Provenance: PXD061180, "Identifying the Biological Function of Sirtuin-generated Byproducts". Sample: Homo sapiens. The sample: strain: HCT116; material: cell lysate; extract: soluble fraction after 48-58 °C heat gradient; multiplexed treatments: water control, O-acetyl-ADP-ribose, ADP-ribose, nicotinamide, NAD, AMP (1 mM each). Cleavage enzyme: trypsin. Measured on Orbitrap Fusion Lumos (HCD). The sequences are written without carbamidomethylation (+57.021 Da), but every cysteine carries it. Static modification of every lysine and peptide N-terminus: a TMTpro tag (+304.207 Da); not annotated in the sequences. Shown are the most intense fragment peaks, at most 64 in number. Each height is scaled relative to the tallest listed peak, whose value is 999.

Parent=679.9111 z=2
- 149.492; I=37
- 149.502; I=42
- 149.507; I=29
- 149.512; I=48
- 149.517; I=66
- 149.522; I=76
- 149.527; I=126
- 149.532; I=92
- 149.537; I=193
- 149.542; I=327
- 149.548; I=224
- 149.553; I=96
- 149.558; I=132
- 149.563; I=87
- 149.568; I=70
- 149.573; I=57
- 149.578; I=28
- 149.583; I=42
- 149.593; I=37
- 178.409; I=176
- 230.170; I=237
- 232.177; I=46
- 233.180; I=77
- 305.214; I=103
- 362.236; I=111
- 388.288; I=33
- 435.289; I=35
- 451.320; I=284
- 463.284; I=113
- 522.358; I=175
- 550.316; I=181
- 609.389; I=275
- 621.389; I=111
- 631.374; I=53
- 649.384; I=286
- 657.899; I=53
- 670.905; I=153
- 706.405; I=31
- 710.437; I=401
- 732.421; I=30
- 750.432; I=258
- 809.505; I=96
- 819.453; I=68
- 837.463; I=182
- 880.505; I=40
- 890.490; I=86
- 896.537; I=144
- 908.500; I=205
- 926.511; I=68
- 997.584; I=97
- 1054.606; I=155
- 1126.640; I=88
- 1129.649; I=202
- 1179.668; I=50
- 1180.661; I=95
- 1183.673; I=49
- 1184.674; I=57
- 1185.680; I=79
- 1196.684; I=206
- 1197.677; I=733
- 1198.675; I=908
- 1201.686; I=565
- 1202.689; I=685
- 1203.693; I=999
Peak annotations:
451.320  y1
522.358  y2
609.389  y3
710.437  y4
809.505  y5
896.537  y6
997.584  y7
362.236  b1
463.284  b2
550.316  b3
649.384  b4
750.432  b5
837.463  b6
908.500  b7
631.374  b4-H2O
732.421  b5-H2O
819.453  b6-H2O
890.490  b7-H2O
435.289  a2
621.389  a4
880.505  a7
670.905  parent-H2O++
305.214  tag ion
Rank 1: GTSVTSAK [confident]
Formula: C46[13C]14H105N11[15N]4O19 | Precursor error: +1.0 ppm | Bonds covered: 7 of 7 | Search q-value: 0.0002 | Protein match: Serine hydrolase BPHL (BPHL, Q86WA6) | Position in protein: 36-43 | Peptide ends: one end was not made by the enzyme | Order taken from the database: none